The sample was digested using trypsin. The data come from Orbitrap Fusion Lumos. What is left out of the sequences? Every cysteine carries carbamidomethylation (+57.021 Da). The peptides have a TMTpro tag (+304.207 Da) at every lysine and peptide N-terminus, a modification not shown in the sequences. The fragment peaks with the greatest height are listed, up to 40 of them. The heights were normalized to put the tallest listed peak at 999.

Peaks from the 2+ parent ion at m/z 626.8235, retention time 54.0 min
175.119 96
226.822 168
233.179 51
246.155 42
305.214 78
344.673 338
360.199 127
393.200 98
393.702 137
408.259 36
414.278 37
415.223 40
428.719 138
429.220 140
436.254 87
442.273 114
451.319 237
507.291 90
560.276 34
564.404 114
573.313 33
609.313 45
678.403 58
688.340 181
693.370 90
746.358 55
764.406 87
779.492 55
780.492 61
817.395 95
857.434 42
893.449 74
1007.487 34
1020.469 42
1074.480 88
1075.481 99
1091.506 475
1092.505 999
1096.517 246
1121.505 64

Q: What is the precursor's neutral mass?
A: 1251.632 Da; that is (m/z − 1.00728) times 2.

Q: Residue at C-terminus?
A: R, that is, arginine.

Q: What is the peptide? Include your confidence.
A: MAWAENAR, 0.99

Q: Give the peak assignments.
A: y1 (175.119), y2 (246.155), whole tag (305.214), y3 (360.199), a1 (408.259), b1 (436.254), b2 (507.291), y5 (560.276), b3 (693.370), y6 (746.358), b4 (764.406), y7 (817.395), b5 (893.449), b6 (1007.487)

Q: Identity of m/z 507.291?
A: At m/z 507.291 the ion is b2, which denotes the first 2 residues (MA), charge 1+.

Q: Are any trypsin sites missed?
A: Count: 0.

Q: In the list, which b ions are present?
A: b1, b2, b3, b4, b5 and b6.